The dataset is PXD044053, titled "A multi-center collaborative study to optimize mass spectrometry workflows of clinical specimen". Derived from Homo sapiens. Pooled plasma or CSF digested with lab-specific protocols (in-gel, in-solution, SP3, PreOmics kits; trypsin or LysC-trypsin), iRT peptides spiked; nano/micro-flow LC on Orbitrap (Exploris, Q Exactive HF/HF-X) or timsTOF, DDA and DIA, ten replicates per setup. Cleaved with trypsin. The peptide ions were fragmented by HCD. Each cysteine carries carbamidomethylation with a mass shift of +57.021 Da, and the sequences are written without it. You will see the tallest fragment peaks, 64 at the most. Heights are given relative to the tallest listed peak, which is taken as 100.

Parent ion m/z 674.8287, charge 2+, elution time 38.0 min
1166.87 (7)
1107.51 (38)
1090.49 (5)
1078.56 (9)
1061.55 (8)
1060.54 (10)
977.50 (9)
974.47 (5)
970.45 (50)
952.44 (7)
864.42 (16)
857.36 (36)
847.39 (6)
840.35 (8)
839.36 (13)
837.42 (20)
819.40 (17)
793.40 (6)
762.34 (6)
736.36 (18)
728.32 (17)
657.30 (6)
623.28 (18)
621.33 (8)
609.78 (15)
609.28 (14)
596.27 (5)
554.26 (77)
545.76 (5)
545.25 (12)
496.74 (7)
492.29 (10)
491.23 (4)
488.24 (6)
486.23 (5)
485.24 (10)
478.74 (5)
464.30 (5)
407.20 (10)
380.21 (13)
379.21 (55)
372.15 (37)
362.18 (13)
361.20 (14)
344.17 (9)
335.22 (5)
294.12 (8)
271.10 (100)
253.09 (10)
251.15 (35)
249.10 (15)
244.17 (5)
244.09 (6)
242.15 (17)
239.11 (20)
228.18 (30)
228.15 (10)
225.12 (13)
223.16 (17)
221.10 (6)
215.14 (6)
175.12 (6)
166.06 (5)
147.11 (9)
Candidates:
1) LQHLENELTHD	0.99
Error: +0.7 ppm
Bonds covered: 7 of 10
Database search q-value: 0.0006
Protein match: Alpha-1-antitrypsin (SERPINA1, P01009)
Position in protein: 284-294
Measured neutral mass: 1347.643 Da
Order taken from the database: L1-Q2, N6-E7, H10-D11
Assignments: y2 (271.10), y3 (372.15), y4 (485.24), y6 (728.32), y7 (857.36), y8 (970.45), y9 (1107.51), y9++ (554.26), b2 (242.15), b3 (379.21), b4 (492.29), b5 (621.33), b7 (864.42), b8 (977.50), b9 (1078.56), y2-H2O (253.09), y5-H2O (596.27), y7-H2O (839.36), y8-H2O (952.44), y9-H2O++ (545.25), y10-H2O++ (609.28), y10-NH3++ (609.78), b2-NH3 (225.12), b3-H2O (361.20), b3-NH3 (362.18), b7-NH3 (847.39), b9-H2O (1060.54), LT internal (215.14), TH-H2O internal (221.10), HL-CO internal (223.16), TH internal (239.11), EN internal (244.09), HL internal (251.15)